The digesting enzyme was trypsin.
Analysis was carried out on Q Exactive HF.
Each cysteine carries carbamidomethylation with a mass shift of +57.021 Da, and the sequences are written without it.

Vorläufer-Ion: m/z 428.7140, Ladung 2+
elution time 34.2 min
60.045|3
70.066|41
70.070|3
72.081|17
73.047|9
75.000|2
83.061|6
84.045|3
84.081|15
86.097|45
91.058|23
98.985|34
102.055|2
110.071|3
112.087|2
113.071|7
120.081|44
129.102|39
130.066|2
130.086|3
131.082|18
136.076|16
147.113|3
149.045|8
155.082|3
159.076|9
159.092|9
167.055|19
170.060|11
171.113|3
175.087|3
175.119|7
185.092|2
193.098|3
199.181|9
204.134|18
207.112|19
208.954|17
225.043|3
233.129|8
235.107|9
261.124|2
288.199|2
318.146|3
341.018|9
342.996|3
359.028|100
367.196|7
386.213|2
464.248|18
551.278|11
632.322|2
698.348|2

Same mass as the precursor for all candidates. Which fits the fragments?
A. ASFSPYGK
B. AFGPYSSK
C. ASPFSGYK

Choice A (ASFSPYGK).

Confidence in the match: 99%
Labelled peaks: 147.11 y1, 204.13 y2, 367.20 y3, 464.25 y4, 551.28 y5, 698.35 y6, 159.08 b2, 129.10 y1-18, 130.09 y1-17, 131.08 a2, 318.15 int PYG, 60.05 immonium S, 70.07 immonium P, 84.08 immonium K-17, 120.08 immonium F, 136.08 immonium Y